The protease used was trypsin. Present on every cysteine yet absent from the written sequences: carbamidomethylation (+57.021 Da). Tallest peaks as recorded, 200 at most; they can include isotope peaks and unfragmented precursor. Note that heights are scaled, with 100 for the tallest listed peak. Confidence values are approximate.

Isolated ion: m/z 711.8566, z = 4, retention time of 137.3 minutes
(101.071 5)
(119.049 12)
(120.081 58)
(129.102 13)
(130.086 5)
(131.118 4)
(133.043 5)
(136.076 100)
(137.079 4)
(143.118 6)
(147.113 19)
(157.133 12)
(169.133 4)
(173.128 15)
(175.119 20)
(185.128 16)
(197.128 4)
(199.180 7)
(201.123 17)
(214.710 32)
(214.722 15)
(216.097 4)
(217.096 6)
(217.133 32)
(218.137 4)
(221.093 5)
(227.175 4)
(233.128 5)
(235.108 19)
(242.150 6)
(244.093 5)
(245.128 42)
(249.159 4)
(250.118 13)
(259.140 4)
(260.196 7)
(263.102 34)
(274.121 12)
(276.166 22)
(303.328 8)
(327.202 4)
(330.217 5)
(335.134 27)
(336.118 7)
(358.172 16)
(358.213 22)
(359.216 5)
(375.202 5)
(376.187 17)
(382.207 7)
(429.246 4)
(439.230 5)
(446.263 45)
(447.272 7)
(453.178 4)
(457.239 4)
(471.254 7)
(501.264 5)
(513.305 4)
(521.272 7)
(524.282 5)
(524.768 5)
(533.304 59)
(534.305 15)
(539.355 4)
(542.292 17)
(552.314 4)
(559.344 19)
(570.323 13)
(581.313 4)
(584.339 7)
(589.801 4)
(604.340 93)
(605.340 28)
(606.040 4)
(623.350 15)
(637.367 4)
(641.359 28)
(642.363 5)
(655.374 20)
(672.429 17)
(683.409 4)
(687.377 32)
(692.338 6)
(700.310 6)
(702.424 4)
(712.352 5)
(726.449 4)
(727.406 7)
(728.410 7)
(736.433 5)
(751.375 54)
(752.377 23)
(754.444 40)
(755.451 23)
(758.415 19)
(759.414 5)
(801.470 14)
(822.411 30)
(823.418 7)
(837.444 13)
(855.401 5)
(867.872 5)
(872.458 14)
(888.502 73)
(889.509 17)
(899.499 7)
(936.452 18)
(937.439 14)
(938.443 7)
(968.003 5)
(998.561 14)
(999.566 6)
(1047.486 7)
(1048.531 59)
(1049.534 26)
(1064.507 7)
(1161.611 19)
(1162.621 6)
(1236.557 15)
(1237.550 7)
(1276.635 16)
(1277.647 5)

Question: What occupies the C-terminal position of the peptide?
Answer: Arginine [R].

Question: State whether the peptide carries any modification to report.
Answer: Yes, the following: oxidation on M21.

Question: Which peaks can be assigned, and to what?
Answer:
175.119 y1+
276.166 y2+
533.304 y5+
604.340 y6+
751.375 y7+
376.187 y7++
822.411 y8+
936.452 y9+
1064.507 y10+
1236.557 y12+
700.310 y13++
185.128 b2+
513.305 b5+
584.339 b6+
655.374 b7+
754.444 b8+
998.561 b10+
259.140 y2-NH3+
429.246 y4-NH3+
687.377 y7-CH4SO+
758.415 y8-CH4SO+
872.458 y9-CH4SO+
1047.486 y10-NH3+
637.367 b7-H2O+
736.433 b8-H2O+
157.133 a2+
726.449 a8+
169.133 internal VP-CO
173.128 internal IS-CO
197.128 internal VP
201.123 internal IS
216.097 internal SQ
217.133 internal PF-CO
221.093 internal YG
242.150 internal AAV
244.093 internal DQ
245.128 internal PF
335.134 internal YGN
336.118 internal YGD
358.172 internal SQAA
358.213 internal PFI
521.272 internal PFIY
692.338 internal PFIYGN
101.071 imm. Q
120.081 imm. F
136.076 imm. Y
137.079 imm. Y M+1
218.137 internal PF-CO M+1
359.216 internal PFI M+1
534.305 y5+ M+1
605.340 y6+ M+1
752.377 y7+ M+1
755.451 b8+ M+1
759.414 y8-CH4SO+ M+1
823.418 y8+ M+1
999.566 b10+ M+1
1237.550 y12+ M+1

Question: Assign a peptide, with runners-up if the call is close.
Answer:
1. LAISQAAVPFIYGNYGDQNAM[Oxidation]ASGITR (0.99)

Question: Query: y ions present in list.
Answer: y1, y2, y5, y6, y7, y8, y9, y10, y12 and y13.

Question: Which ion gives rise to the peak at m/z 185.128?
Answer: m/z 185.128 is assigned as b2+, that is, the first 2 residues (LA), charge 1+.